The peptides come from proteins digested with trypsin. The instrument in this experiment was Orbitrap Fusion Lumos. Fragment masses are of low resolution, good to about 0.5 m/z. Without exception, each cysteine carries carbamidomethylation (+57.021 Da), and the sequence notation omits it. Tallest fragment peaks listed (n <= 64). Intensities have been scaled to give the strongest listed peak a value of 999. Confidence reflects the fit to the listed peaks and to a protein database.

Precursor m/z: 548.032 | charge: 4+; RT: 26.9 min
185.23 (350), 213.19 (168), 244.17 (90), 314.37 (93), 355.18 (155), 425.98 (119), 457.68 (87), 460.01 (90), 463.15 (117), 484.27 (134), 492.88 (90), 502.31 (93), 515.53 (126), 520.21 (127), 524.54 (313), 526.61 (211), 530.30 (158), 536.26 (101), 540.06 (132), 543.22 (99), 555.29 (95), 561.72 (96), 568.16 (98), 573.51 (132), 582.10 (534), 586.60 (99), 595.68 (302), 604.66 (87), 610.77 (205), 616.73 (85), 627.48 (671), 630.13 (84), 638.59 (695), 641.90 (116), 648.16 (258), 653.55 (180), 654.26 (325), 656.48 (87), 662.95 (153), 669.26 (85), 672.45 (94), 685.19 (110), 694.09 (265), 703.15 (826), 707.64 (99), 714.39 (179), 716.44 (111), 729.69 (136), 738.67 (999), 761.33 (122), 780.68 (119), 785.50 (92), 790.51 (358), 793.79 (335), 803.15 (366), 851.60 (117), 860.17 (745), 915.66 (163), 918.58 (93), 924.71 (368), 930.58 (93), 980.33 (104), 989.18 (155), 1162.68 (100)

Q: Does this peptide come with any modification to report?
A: No, there is none to report.

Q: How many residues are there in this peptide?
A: Residue count: 18.

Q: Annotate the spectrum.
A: {"y_4": 530.30, "y_5": 627.48, "y_6": 790.51, "y_7": 918.58, "y_7++": 460.01, "y_8++": 524.54, "y_9": 1162.68, "y_9++": 582.10, "y_10++": 638.59, "y_11++": 703.15, "y_12++": 738.67, "y_13++": 803.15, "y_14++": 860.17, "y_15++": 924.71, "y_16++": 989.18, "b_2": 213.19, "b_6": 714.39, "b_7": 785.50, "y_11-H2O++": 694.09, "y_15-H2O++": 915.66, "a_2": 185.23, "y_5++ or a_3": 314.37}

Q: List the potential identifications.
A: LVEENEAEIDEKYPNLKR
Probability correct: 99%
Not ruled out: nothing close

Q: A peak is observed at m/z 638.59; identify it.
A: Ion: y_10++. m/z: 638.59. Corresponds to the last 10 residues (IDEKYPNLKR), charge 2+.

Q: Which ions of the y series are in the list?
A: y4, y5, y6, y7, y8, y9, y10, y11, y12, y13, y14, y15 and y16.

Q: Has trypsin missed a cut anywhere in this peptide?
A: Uncut after K12 and K17; total 2.

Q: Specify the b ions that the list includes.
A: b2, b6 and b7.